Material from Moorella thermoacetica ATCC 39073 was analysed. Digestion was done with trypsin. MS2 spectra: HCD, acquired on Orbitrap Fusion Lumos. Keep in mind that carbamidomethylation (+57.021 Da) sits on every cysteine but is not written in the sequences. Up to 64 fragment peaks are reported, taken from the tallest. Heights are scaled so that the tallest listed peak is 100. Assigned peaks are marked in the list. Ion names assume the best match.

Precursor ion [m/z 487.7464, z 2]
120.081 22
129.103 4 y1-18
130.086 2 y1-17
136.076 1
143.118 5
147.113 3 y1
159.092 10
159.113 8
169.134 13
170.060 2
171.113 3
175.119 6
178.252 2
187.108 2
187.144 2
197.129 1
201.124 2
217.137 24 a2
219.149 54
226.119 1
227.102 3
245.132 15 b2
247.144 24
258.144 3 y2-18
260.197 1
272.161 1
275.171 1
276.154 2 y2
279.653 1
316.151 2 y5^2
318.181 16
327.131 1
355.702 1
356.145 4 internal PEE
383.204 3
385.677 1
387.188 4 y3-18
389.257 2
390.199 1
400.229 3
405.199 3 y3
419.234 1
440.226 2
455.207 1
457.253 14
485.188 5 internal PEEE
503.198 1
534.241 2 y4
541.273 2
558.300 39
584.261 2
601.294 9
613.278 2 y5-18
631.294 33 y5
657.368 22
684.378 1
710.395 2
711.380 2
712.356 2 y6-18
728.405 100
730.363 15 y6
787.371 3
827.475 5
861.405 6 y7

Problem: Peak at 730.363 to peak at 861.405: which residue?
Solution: The separation is 131.042, consistent with methionine (M) at residue mass 131.040.

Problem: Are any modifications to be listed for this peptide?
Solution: No modifications to list.

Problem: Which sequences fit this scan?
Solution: IMVPEEEK
Confidence in the match: confident
Another precursor seems to contribute: FVAVTGPQR, 2+, precursor 487.78. Ions: y1 175.119, b2 247.144, b3 318.181, y3 400.229, y4 457.253, y5 558.300, y6 657.368, y7 728.405, y8 827.475